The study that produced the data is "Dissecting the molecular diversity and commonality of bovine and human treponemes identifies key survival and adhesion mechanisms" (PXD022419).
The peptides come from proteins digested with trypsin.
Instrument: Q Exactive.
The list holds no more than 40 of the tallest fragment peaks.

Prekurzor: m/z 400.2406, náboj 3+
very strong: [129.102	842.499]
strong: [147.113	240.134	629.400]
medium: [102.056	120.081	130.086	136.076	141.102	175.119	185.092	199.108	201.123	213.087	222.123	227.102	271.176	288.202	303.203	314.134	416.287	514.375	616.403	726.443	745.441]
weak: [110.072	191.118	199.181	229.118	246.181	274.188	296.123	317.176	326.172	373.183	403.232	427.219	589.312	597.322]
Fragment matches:
102.056: imm(E)
129.102: y1-H2O
130.086: y1-NH3
147.113: y1
201.123: a2
229.118: b2
246.181: y2
296.123: int PES-H2O
303.203: y3
314.134: int PES
416.287: y4
427.219: int PESL
597.322: int PESLLG
616.403: y6
745.441: y7
842.499: y8
Peptide candidates: {"VEKPESLLGVK": "99%"}
Elemental formula: C54H95N13O17; Theoretical neutral mass: 1197.6969 Da; Backbone bonds with an ion: 8 of 10; From protein: Cytidylate kinase (cmk, S6A0W4); Precursor neutral mass: 1197.700 Da; Stretches of unproven order: V1-E2, S6-L7